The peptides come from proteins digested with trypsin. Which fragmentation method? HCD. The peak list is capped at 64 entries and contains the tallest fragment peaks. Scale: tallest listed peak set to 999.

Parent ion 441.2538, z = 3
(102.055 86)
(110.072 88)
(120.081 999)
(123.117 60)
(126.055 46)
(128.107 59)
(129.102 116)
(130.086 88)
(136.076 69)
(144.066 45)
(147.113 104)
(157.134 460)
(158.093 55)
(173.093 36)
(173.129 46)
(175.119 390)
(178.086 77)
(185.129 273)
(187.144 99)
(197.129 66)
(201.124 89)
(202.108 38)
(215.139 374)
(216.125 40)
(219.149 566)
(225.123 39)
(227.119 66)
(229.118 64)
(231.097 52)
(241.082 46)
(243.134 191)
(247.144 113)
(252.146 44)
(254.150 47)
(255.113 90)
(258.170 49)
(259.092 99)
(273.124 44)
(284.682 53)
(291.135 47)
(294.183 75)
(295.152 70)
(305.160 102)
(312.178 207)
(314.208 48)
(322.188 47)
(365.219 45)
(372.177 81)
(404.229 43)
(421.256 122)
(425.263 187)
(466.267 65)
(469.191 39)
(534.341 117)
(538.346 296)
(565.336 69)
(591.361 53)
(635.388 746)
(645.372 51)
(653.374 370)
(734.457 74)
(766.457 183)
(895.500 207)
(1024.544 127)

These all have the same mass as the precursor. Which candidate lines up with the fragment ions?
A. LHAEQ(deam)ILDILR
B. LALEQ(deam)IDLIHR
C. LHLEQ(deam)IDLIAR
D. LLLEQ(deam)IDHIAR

LALEQ(deam)IDLIHR, listed as B. Totals of matched b and y ions: 2 for A, 9 for B, 3 for C and 1 for D.

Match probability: 0.99
Fragment assignments: [(102.055, "immonium E"), (110.072, "immonium H"), (157.134, "a2"), (158.093, "y1-NH3"), (175.119, "y1"), (185.129, "b2"), (295.152, "y2-NH3"), (312.178, "y2"), (372.177, "int. LEQ(deam)"), (425.263, "y3"), (538.346, "y4"), (653.374, "y5"), (766.457, "y6"), (895.500, "y7"), (1024.544, "y8")]